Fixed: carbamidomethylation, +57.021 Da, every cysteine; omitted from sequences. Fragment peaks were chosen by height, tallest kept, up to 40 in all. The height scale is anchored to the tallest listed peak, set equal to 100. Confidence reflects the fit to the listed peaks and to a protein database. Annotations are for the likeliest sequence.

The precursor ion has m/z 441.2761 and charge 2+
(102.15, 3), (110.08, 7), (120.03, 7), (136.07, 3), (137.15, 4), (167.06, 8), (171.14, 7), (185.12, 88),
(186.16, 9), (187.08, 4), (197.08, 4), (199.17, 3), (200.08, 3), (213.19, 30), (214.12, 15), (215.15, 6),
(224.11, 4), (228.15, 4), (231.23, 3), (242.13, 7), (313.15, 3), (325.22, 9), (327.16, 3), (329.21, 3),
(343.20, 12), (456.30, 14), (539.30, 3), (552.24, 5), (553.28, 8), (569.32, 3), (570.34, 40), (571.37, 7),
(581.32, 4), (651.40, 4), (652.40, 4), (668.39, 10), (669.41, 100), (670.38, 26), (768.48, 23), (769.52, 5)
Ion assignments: 185.12 (y1) | 242.13 (y2) | 343.20 (y3) | 456.30 (y4) | 570.34 (y5) | 669.41 (y6) | 768.48 (y7) | 213.19 (b2) | 539.30 (b5) | 167.06 (y1-18) | 224.11 (y2-18) | 325.22 (y3-18) | 552.24 (y5-18) | 553.28 (y5-17) | 651.40 (y6-18) | 652.40 (y6-17) | 571.37 (y5 13C) | 670.38 (y6 13C) | 769.52 (y7 13C)
Matches:
* IVVNLTGR(+10.01)	confident
Mass error: +0.8 ppm; Taxon: Homo sapiens; Measured neutral mass: 880.538 Da

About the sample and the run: The sample was sourced from Homo sapiens. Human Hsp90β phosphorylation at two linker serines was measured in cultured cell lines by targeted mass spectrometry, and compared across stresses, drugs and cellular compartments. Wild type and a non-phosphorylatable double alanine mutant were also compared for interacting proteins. Spectrometer: Orbitrap Fusion. Fragment tolerance: 0.5 m/z.